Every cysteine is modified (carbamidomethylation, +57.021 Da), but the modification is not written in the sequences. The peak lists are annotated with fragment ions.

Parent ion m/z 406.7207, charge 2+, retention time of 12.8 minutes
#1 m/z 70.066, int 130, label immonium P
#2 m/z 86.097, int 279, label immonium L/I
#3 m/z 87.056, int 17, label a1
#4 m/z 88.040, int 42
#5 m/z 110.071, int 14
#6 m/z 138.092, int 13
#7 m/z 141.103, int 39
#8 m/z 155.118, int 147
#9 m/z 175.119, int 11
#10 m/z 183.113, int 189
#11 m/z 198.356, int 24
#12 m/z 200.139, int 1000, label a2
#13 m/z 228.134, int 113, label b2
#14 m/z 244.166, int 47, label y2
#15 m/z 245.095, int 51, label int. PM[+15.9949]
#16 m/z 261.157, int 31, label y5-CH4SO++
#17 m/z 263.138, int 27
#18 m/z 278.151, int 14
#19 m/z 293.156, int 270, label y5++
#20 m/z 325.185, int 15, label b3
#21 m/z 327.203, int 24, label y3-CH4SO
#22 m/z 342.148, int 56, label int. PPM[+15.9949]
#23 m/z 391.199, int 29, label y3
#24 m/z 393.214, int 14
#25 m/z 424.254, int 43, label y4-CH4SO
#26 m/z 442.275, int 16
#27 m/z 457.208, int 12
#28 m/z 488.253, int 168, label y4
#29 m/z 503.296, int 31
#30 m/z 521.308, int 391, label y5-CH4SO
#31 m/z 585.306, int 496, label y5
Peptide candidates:
  NLPPM[+15.9949]PK (99%)
Mods: oxidation on M5
Formula: C36H61N9O10S
Bond coverage: 4 of 6
Protein's organism: Sordaria macrospora
Measured neutral mass: 811.427 Da
Stretches of unproven order: N1-L2, P6-K7

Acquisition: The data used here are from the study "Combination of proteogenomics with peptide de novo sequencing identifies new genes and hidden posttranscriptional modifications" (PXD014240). Source species: Sordaria macrospora. Sample conditions: strain: R19027 (wild type); genotype: wild type; genome: PRJNA391581; material: mycelium; time: 7 days; medium: BMM liquid medium; method: trypsin digestion, pH 8. Digestion enzyme: trypsin.